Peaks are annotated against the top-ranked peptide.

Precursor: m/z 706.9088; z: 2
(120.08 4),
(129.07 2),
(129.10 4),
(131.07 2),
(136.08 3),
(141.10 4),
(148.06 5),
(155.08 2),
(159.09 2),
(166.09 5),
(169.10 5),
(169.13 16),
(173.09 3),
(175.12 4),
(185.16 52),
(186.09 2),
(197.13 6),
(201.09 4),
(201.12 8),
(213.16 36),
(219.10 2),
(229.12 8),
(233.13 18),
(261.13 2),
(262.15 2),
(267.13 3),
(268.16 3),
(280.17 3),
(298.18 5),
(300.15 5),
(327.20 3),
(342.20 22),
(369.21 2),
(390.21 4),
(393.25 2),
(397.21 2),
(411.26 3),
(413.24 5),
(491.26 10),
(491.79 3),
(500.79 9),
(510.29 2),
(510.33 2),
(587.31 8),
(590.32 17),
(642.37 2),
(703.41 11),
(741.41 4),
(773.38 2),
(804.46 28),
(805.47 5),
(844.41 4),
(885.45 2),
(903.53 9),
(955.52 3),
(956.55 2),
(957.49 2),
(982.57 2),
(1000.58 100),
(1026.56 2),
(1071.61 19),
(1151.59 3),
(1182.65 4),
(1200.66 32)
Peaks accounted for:
m/z 129.07: internal GA
m/z 141.10: internal AP-CO
m/z 169.10: internal AP
m/z 169.13: internal PV-CO
m/z 173.09: internal EA-CO
m/z 175.12: y1
m/z 185.16: a2
m/z 197.13: internal PV
m/z 201.09: internal EA
m/z 201.12: internal VT
m/z 213.16: b2
m/z 229.12: internal VE
m/z 262.15: y2
m/z 268.16: internal APV
m/z 280.17: internal PVT-H2O
m/z 298.18: internal PVT
m/z 300.15: internal VEA
m/z 342.20: b3
m/z 369.21: internal APVT
m/z 390.21: y4
m/z 397.21: internal VEAP
m/z 411.26: internal PVTI
m/z 413.24: b4
m/z 491.26: y5
m/z 491.79: y10-H2O++
m/z 500.79: y10++
m/z 510.29: b5
m/z 510.33: internal PVTIV
m/z 590.32: y6
m/z 703.41: y7
m/z 804.46: y8
m/z 903.53: y9
m/z 982.57: y10-H2O
m/z 1000.58: y10
m/z 1071.61: y11
m/z 1182.65: y12-H2O
m/z 1200.66: y12
Peptide: LVEAPVTIVTGASR
Certainty: very strong
Chemical formula: C62H109N17O20; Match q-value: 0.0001; From protein: 3-oxoacyl-[acyl-carrier-protein] reductase (AXG93_1593s1770, A0A176WM52); Species: Marchantia polymorpha; Order not shown by the fragments: L1-V2, G11-A12

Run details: Species of origin: Marchantia polymorpha. Enzyme: trypsin. Acquisition: HCD on Orbitrap Exploris 480.